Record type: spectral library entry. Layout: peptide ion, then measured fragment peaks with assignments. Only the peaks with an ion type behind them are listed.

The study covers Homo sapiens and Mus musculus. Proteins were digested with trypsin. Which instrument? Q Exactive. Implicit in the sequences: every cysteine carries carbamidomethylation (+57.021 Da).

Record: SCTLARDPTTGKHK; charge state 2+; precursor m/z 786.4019
110.071[29.14] [immonium H]
129.102[15.14] [y1-H2O]
147.112[6.12] [y1]
186.123[4.32] [internal GK]
248.070[5.96] [b2]
266.160[32.90] [y2-H2O]
284.171[66.82] [y2]
349.117[4.00] [b3]
469.287[5.20] [y4]
485.273[3.67] [internal PTTGK]
644.818[2.79] [b12++]
689.343[5.62] [b6]
704.342[100.00] [b13-H2O++]
713.347[20.57] [b13++]
750.421[5.56] [y7-H2O]
768.435[40.16] [y7]
777.396[50.38] [p-H2O++]
804.364[74.81] [b7]
883.467[3.21] [y8]
1002.463[4.53] [b9]
1103.521[3.54] [b10]
1160.537[7.03] [b11]
1288.632[88.57] [b12]
Conf.: good

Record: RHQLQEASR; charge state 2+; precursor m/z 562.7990
110.071[4.45] [immonium H]
112.087[9.66] [immonium R-NH3]
157.108[22.59] [y1-H2O]
158.092[6.28] [y1-NH3]
175.119[20.48] [y1]
245.124[5.15] [y2-NH3]
277.140[5.49] [b2-NH3]
294.165[3.18] [b2]
316.162[2.63] [y3-NH3]
332.189[2.44] [b5++]
333.187[17.03] [y3]
396.707[7.19] [b6++]
432.228[4.39] [b7++]
466.742[2.11] [b8-H2O++]
475.746[3.29] [b8++]
484.749[12.29] [y8++]
535.313[3.49] [b4]
553.792[18.79] [p-H2O++]
554.286[100.00] [p-NH3++]
663.368[4.46] [b5]
703.371[4.34] [y6]
775.377[2.97] [b6-NH3]
792.409[12.23] [b6]
831.431[10.16] [y7]
863.441[5.09] [b7]
932.463[3.17] [b8-H2O]
950.479[8.27] [b8]
951.469[4.87] [y8-NH3]
968.487[26.82] [y8]
Conf.: firm

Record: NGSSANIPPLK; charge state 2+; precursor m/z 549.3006
84.081[27.61] [immonium K-NH3]
86.097[82.70] [immonium L/I]
87.056[11.62] [a1]
129.102[47.31] [y1-H2O]
144.076[11.50] [a2]
147.113[24.26] [y1]
172.071[23.75] [b2]
357.249[12.08] [y3]
454.301[100.00] [y4]
839.499[16.11] [y8]
Conf.: firm

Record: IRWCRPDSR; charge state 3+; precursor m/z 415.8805
86.097[49.80] [immonium L/I]
112.087[13.19] [immonium R-NH3]
159.091[3.57] [immonium W]
175.118[12.10] [y1]
237.618[7.39] [y4++]
253.165[16.07] [b2-NH3]
262.150[100.00] [y2]
270.191[7.53] [b2]
377.176[4.92] [y3]
378.186[9.57] [b5-NH3++]
386.704[18.29] [b5++]
410.204[22.74] [p-NH3+++]
474.228[26.93] [y4]
488.723[24.66] [y7++]
492.743[80.06] [b7++]
536.255[4.12] [b8++]
536.760[4.67] [b8++ isotope]
558.259[23.56] [y8-NH3++]
616.301[5.84] [b4]
Conf.: firm